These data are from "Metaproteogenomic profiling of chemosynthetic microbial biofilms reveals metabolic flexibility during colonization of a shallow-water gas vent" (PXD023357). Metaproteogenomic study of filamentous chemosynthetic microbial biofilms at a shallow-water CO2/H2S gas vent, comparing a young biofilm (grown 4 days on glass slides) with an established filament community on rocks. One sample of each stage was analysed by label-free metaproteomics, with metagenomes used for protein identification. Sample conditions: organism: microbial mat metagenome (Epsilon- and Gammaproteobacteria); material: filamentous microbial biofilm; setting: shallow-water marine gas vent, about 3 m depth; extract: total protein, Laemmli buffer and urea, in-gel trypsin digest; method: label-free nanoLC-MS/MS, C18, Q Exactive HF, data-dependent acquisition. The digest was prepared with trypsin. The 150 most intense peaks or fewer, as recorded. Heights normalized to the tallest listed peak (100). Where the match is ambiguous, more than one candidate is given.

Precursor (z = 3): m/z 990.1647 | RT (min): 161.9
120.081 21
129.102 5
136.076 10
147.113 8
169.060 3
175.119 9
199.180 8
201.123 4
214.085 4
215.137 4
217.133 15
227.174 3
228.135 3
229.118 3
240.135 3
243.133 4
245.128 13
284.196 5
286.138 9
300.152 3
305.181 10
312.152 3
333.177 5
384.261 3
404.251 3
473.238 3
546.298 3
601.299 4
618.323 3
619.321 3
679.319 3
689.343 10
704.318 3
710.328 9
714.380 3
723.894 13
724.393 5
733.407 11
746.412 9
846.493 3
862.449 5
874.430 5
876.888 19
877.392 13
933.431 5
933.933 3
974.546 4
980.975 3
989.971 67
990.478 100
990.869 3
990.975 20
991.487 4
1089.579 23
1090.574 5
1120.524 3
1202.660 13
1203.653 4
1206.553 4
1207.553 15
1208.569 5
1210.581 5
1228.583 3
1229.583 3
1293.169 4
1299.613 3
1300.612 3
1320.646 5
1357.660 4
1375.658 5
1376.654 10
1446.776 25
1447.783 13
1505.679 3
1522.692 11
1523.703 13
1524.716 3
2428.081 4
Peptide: EGVLNNYHSTLFM[+15.9949]PFIDQISELVGTK [90%]
Theoretical neutral mass: 2967.4688 Da; Share of listed intensity explained: 43%; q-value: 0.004; Observed mass: 2967.472 Da
Fragment matches:
- 120.08: imm(F)
- 129.10: y1-18
- 136.08: imm(Y)
- 147.11: y1
- 169.06: b2-18
- 201.12: internal IS
- 215.14: internal TL
- 217.13: internal PF-28
- 228.14: internal LN
- 229.12: internal ID
- 243.13: internal EL
- 245.13: internal PF
- 286.14: b3
- 305.18: y3
- 404.25: y4
- 473.24: internal PFID
- 601.30: internal PFIDQ
- 679.32: b12-18^2
- 714.38: internal PFIDQI
- 723.89: y13^2
- 724.39: y13^2 iso1
- 733.41: y7
- 846.49: y8
- 974.55: y9
- 1089.58: y10
- 1090.57: y10 iso1
- 1202.66: y11
- 1210.58: b11-18
- 1228.58: b11
- 1229.58: b11 iso1
- 1357.66: b12-18
- 1375.66: b12
- 1446.78: y13
- 1447.78: y13 iso1
- 1505.68: b13-17
- 1522.69: b13
- 1523.70: b13 iso1
- 1524.72: b13 iso2